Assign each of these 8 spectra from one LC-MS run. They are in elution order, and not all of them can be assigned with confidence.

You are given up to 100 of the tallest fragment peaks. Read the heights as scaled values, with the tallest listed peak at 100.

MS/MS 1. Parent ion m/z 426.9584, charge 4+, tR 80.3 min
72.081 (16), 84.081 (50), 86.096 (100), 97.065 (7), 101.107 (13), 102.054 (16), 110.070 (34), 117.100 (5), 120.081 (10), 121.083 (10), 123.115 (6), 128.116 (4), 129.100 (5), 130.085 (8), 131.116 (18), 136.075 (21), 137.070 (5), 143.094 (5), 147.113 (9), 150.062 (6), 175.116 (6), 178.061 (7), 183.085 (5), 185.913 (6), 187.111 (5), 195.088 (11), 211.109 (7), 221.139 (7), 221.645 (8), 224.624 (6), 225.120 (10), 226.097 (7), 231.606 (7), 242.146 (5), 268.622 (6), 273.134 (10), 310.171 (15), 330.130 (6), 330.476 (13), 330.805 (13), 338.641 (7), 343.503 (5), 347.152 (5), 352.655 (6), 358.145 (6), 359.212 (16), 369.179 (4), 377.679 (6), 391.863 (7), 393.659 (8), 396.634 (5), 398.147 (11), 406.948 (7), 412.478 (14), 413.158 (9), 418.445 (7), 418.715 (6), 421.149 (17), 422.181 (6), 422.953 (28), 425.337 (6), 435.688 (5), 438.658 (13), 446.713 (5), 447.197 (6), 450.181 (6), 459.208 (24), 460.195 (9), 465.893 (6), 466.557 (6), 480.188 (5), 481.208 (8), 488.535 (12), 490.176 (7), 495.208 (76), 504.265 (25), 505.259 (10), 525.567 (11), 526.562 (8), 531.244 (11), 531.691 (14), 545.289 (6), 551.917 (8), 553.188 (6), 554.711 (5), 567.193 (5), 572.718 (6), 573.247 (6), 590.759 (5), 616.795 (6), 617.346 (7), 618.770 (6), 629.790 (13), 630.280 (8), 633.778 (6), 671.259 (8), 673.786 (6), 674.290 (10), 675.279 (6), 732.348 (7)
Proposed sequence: LQVQGFYDVLGHYK plus a calcium ion in place of two protons (+37.947 Da), site not determined
Reliability: 0.25
Close rivals: none close
Fragment matches: 72.081 [immonium V] | 84.081 [immonium K-NH3] | 86.096 [immonium L/I] | 101.107 [immonium K] | 110.070 [immonium H] | 120.081 [immonium F] | 130.085 [y1-NH3] | 136.075 [immonium Y] | 147.113 [y1] | 225.120 [b2-NH3] | 242.146 [b2] | 310.171 [y2] | 504.265 [y4] | 531.244 [y13+++] | 617.346 [y5] | 618.770 [y10++] | 673.786 [y11-H2O++] | 674.290 [y11-NH3++] | 732.348 [y12++]

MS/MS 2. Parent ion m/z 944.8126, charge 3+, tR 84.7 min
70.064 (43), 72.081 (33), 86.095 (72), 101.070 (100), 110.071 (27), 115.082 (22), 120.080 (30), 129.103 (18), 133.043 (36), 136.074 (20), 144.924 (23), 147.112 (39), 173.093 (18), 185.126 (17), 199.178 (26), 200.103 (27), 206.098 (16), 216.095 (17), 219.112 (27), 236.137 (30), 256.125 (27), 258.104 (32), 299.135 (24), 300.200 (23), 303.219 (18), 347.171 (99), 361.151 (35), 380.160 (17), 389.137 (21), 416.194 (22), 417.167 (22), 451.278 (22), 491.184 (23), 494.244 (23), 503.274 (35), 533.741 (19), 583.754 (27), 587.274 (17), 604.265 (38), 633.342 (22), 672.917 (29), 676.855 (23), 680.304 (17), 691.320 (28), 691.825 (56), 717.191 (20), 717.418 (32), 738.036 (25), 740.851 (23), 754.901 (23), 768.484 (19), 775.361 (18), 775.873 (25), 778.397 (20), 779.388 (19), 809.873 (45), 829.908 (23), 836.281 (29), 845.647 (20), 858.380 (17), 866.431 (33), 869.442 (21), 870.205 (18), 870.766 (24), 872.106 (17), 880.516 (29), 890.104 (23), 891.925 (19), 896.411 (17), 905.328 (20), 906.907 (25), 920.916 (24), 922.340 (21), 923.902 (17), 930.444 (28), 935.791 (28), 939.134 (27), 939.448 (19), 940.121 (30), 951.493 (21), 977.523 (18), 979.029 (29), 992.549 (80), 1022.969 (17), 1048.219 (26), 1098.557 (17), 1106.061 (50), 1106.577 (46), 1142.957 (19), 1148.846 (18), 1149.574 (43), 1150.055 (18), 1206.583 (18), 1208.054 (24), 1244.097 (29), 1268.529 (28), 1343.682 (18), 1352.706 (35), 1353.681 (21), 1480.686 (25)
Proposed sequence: RFAQSTSPDYDLVSC(+57.02)IGFAQKSALK(+43.01)
Reliability: 0.30
Close rivals: none close
Fragment matches: 70.064 [immonium P] | 72.081 [immonium V] | 86.095 [immonium L/I] | 101.070 [immonium Q] | 120.080 [immonium F] | 133.043 [immonium C(cam)] | 136.074 [immonium Y] | 173.093 [y1-NH3] | 347.171 [int. FAQ] | 361.151 [int. SC(+57.02)I] | 503.274 [b4] | 633.342 [y11++] | 676.855 [y12++] | 691.320 [b12++] | 717.418 [y6] | 740.851 [b13++] | 775.361 [b14-H2O++] | 775.873 [b14-NH3++] | 778.397 [b7] | 920.916 [b16++] | 939.134 [precursor-NH3+++] | 992.549 [y9] | 1022.969 [b18++] | 1352.706 [y12] | 1480.686 [b13]

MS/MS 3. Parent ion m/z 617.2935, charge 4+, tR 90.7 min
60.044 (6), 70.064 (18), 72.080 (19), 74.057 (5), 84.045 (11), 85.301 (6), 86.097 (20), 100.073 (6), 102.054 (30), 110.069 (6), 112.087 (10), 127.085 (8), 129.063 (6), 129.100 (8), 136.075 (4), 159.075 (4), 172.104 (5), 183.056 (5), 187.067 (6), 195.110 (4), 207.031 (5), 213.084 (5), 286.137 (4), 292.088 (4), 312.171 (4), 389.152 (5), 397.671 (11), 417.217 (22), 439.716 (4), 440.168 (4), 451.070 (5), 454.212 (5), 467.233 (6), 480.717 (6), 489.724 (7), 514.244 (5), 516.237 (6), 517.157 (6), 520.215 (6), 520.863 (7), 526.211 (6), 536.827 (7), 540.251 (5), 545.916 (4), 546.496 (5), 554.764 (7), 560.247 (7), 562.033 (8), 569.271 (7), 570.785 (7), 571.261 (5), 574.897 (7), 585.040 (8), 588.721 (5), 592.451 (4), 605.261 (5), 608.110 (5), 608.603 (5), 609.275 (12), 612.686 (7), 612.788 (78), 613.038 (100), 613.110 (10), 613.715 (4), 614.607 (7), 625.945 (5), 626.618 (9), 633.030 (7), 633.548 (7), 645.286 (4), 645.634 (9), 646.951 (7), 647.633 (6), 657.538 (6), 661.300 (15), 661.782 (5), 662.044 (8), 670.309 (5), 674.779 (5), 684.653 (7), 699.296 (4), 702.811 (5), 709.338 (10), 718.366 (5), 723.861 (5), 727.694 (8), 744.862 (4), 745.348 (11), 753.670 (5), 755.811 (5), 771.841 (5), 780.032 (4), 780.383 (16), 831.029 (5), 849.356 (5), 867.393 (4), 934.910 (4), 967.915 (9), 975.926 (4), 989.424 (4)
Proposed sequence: EGVELVELAASLDRDEEGVGQGR with a calcium ion in place of two protons (+37.947 Da) (unlocalised)
Reliability: 0.40
Close rivals: none close
Fragment matches: 60.044 [immonium S] | 72.080 [immonium V] | 84.045 [immonium E-H2O] | 86.097 [immonium L/I] | 102.054 [a1] | 112.087 [immonium R-NH3] | 159.075 [a2] | 187.067 [b2] | 286.137 [b3] | 417.217 [y4] | 609.275 [y11++] | 612.788 [precursor-H2O++++] | 613.038 [precursor-NH3++++] | 646.951 [y18+++] | 684.653 [y19+++] | 709.338 [y13++] | 744.862 [y14++] | 771.841 [y15-NH3++] | 780.383 [y15++] | 975.926 [b18++]

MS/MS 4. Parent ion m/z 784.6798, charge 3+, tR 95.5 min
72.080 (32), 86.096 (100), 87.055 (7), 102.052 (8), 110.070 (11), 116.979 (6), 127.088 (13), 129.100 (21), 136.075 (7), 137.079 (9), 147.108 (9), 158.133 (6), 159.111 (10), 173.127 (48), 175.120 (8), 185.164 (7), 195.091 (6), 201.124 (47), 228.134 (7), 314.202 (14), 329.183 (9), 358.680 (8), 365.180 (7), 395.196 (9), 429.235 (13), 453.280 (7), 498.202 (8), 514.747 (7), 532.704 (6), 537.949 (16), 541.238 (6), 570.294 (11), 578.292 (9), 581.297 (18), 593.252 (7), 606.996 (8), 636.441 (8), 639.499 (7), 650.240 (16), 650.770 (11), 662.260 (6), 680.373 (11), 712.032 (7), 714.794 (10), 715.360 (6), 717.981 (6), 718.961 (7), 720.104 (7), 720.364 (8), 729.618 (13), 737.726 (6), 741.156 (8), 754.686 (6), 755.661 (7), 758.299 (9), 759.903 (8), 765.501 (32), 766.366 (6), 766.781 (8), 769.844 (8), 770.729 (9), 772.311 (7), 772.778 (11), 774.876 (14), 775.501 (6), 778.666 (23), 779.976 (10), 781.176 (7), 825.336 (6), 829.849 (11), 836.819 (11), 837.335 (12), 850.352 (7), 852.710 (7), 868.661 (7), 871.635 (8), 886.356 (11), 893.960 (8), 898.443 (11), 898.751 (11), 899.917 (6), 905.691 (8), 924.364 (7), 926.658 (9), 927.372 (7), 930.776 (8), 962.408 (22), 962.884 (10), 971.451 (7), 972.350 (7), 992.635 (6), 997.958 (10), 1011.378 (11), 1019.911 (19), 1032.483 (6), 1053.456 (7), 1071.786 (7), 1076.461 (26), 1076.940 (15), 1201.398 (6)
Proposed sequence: SLLDAAAVEFEDEDEVSVYGR + a calcium ion in place of two protons (+37.947 Da) (site open)
Reliability: 0.40
Close rivals: none close
Fragment matches: 72.080 [immonium V] | 86.096 [immonium L/I] | 136.075 [immonium Y] | 173.127 [a2] | 175.120 [y1] | 201.124 [b2] | 314.202 [b3] | 395.196 [y3] | 429.235 [b4] | 581.297 [y5] | 680.373 [y6] | 778.666 [precursor-H2O+++] | 962.408 [y8] | 1019.911 [y18++] | 1076.461 [y19++]

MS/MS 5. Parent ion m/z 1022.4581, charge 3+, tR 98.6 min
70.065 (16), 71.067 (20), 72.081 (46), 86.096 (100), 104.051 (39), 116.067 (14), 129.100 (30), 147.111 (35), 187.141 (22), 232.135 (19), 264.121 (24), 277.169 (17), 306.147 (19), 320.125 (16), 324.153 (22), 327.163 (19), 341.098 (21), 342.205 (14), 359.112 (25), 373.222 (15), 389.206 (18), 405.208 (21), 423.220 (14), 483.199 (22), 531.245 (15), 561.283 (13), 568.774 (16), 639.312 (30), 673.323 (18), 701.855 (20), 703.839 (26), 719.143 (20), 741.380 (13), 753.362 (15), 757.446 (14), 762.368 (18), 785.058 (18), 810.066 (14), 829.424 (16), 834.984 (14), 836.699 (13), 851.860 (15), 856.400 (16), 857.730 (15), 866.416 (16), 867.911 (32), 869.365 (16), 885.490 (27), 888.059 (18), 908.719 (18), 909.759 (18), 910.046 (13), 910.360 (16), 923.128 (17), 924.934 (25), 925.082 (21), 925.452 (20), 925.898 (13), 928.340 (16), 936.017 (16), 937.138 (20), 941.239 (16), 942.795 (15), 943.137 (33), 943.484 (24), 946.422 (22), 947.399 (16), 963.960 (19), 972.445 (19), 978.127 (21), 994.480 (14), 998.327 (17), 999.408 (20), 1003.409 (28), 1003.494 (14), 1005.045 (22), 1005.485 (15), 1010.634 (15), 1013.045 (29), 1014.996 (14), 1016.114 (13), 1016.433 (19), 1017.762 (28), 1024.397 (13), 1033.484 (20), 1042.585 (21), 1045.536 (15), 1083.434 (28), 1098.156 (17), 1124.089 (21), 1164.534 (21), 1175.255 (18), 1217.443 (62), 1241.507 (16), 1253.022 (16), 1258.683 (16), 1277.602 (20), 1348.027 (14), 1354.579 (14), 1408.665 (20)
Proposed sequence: RVGEEGLYEMLVEDNISAMDDC(+57.02)DFEK isolated at M+1
Reliability: 0.65
Close rivals: none close
Fragment matches: 72.081 [immonium V] | 86.096 [immonium L/I] | 104.051 [immonium M] | 147.111 [y1] | 306.147 [b6-NH3++] | 405.208 [y3-H2O] | 423.220 [y3] | 639.312 [b11++] | 741.380 [b7] | 753.362 [b13++] | 867.911 [b15++] | 928.340 [y7] | 994.480 [b18-H2O++] | 1003.494 [b18++] | 1016.114 [precursor-H2O+++] | 1016.433 [y17++] | 1033.484 [b9] | 1164.534 [b10] | 1217.443 [y10] | 1277.602 [b11]

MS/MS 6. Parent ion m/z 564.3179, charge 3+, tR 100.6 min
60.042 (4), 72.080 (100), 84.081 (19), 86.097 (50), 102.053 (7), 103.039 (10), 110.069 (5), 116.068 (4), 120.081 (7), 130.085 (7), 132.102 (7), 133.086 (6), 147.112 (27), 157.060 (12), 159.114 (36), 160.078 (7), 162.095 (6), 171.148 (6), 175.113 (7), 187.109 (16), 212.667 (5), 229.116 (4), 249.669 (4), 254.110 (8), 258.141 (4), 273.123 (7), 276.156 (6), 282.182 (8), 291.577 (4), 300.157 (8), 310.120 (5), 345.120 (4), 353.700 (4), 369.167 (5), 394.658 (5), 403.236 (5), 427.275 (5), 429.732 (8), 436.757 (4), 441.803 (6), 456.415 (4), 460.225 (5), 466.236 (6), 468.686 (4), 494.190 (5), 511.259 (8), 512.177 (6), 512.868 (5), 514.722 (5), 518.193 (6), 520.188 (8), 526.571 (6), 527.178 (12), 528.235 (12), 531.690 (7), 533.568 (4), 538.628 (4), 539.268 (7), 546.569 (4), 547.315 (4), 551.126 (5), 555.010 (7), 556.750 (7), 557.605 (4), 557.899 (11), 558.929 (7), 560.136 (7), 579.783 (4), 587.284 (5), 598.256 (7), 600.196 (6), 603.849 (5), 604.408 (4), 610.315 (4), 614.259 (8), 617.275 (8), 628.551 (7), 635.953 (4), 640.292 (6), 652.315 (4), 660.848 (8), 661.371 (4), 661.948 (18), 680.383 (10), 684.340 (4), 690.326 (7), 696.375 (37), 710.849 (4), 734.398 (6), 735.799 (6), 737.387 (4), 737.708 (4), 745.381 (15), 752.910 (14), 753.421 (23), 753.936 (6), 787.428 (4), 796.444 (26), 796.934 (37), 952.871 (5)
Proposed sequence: VSLADLIVLGGNAAVEK with a sodium ion in place of a proton (+21.982 Da) (unlocalised)
Reliability: 0.90
Close rivals: none close
Fragment matches: 72.080 [immonium V] | 84.081 [immonium K-NH3] | 86.097 [immonium L/I] | 102.053 [immonium E] | 130.085 [y1-NH3] | 147.112 [y1] | 159.114 [a2] | 187.109 [b2] | 258.141 [y2-H2O] | 276.156 [y2] | 282.182 [b3-H2O] | 429.732 [y9++] | 660.848 [y13++] | 696.375 [y14++] | 734.398 [b7] | 745.381 [y8] | 752.910 [y15++] | 787.428 [y16-H2O++] | 796.444 [y16++]

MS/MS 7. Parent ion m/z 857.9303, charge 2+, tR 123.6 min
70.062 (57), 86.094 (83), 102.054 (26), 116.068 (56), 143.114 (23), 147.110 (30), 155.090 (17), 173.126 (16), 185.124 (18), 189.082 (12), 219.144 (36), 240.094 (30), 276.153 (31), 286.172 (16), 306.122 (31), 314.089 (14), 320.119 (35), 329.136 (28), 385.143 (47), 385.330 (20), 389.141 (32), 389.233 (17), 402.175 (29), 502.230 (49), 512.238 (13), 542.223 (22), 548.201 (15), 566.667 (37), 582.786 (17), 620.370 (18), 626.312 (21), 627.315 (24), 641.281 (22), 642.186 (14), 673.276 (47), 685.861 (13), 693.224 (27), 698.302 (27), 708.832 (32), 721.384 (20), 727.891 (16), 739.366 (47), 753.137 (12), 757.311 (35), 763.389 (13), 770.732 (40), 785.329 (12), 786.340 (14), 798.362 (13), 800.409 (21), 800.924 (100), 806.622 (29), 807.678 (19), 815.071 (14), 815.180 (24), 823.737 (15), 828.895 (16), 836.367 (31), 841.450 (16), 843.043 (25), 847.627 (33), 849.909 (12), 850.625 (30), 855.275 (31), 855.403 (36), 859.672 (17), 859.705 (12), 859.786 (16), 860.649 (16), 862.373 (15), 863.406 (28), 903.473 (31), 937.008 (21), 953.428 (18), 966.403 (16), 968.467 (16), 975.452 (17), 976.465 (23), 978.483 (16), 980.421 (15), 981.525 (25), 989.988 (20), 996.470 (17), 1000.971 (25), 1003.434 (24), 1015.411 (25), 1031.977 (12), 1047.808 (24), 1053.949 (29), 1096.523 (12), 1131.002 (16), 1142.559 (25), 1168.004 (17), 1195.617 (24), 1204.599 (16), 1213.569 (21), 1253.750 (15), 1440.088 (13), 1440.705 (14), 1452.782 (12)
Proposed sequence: unknown

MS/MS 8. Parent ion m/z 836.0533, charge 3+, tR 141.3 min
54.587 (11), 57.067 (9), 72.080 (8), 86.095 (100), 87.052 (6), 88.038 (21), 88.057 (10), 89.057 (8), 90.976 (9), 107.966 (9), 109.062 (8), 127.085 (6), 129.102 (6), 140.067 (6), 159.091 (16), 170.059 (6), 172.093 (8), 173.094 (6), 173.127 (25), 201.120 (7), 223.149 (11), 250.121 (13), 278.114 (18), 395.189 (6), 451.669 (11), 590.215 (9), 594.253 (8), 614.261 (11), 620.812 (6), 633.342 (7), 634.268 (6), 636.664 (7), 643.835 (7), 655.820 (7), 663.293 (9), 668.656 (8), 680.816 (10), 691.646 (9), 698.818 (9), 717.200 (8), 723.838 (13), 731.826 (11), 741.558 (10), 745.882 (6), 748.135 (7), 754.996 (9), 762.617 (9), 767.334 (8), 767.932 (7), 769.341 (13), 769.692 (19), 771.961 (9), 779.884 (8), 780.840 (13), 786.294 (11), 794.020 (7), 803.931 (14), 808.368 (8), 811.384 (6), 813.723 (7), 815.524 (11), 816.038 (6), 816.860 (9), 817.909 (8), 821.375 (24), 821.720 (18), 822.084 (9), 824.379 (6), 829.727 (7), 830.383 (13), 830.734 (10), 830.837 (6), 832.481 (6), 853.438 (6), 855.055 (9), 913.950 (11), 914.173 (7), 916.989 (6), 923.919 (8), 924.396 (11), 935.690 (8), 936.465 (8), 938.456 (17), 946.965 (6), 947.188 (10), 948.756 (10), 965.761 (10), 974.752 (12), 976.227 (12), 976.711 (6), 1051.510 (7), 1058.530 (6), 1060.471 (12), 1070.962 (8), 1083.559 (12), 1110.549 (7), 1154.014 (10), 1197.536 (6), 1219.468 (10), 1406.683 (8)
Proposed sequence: ISWDEALTEIAEHVVDEVEAGR with a calcium ion in place of two protons (+37.947 Da) (unlocalised)
Reliability: 0.25
Close rivals: none close
Fragment matches: 72.080 [immonium V] | 86.095 [immonium L/I] | 88.038 [immonium D] | 159.091 [immonium W] | 173.127 [a2] | 201.120 [b2] | 655.820 [y12++] | 767.334 [b13++] | 769.341 [y20+++] | 816.860 [b14++] | 830.383 [precursor-NH3+++] | 923.919 [b16++] | 938.456 [y17++] | 1060.471 [y19++] | 1110.549 [y10] | 1406.683 [y13-NH3]

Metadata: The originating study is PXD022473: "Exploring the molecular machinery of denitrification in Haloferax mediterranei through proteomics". Organism of origin: Haloferax mediterranei ATCC 33500. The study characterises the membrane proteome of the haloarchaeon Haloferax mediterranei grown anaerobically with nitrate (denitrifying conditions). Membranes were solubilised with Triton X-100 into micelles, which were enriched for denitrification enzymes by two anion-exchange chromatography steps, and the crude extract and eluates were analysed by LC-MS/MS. Membrane pellet solubilised with Triton X-100, enriched by DEAE-Sepharose then Q-Sepharose; TCA precipitation, reduction, alkylation, trypsin in-solution digestion, C18 desalting; Agilent 1290 LC with AdvanceBio peptide mapping column, 6550 QTOF, positive ESI, Auto MS/MS top 20. Sample conditions: strain: R-4 (ATCC 33500); material: membrane fraction (detergent micelles); genotype: wild type; treatment: anaerobic with 50 mM nitrate (denitrifying); time: 6 days anaerobic incubation; medium: 20% salt water with 0.5% yeast extract; extract: Triton X-100 solubilised membrane proteins; method: reversed-phase peptide LC, positive ESI QTOF, Auto MS/MS. The proteins underwent trypsin digestion. These are CID spectra.